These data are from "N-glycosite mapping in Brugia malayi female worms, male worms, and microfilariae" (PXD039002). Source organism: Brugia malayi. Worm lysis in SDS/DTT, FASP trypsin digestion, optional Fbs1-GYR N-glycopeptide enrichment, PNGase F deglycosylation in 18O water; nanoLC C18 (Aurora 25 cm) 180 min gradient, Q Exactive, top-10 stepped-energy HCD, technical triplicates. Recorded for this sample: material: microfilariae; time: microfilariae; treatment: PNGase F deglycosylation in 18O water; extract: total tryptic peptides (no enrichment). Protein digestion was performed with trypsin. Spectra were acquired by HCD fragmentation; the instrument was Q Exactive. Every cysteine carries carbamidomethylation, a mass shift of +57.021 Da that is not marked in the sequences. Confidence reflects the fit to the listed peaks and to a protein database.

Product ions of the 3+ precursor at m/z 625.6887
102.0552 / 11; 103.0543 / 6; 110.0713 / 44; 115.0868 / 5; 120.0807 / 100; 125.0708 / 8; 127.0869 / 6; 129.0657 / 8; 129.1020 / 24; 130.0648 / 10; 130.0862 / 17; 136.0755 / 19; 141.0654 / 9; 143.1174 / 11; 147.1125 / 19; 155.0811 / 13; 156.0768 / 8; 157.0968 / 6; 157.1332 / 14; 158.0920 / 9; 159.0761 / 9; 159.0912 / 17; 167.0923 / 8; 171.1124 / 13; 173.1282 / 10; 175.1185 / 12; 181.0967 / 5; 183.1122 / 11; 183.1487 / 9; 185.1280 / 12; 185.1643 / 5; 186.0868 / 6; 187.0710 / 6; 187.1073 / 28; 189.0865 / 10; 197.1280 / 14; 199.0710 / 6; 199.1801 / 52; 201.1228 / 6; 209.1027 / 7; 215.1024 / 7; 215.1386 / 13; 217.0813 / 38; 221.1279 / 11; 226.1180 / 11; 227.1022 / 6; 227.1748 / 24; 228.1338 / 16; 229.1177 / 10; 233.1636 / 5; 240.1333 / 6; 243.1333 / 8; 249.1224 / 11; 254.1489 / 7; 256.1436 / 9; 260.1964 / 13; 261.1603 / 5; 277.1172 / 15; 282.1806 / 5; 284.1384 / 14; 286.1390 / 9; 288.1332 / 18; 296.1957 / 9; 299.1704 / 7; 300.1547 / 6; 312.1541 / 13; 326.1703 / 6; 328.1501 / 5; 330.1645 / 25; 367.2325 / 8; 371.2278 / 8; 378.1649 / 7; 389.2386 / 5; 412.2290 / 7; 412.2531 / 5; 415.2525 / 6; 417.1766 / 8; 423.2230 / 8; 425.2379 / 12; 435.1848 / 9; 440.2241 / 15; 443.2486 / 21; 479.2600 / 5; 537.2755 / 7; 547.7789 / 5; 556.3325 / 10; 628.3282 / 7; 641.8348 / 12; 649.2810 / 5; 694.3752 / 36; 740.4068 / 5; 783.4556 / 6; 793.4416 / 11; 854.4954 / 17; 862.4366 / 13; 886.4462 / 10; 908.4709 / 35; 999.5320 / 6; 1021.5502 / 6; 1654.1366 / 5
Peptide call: IISEILNALDVGTFEIK, confident, 99%
Modified residues: none
Formula: C86H143N19O27
Theoretical neutral mass: 1874.0401 Da
Precursor mass error: +2.2 ppm
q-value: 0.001
Taxon: Brugia malayi
Neutral mass: 1874.044 Da
Order not fixed by the main ion series: S3-E4, L6-N7, G12-F14
Peaks accounted for: {"Imm-E": 102.0552, "Imm-F": 120.0807, "y(1)-H2O": 129.1020, "y(1)-NH3": 130.0862, "y(1)": 147.1125, "a(2)": 199.1801, "b(2)": 227.1748, "y(2)": 260.1964, "b(3)-H2O": 296.1957, "internal LNA": 299.1704, "internal ALD": 300.1547, "internal ISE-H2O": 312.1541, "internal ISE": 330.1645, "y(3)-H2O": 371.2278, "internal TFE": 378.1649, "y(3)": 389.2386, "internal ILNA": 412.2531, "a(4)": 415.2525, "b(4)-H2O": 425.2379, "internal GTFE": 435.1848, "b(4)": 443.2486, "b(5)": 556.3325, "y(6)": 694.3752, "b(7)": 783.4556, "y(7)": 793.4416, "b(8)": 854.4954, "y(8)": 908.4709, "y(9)": 1021.5502}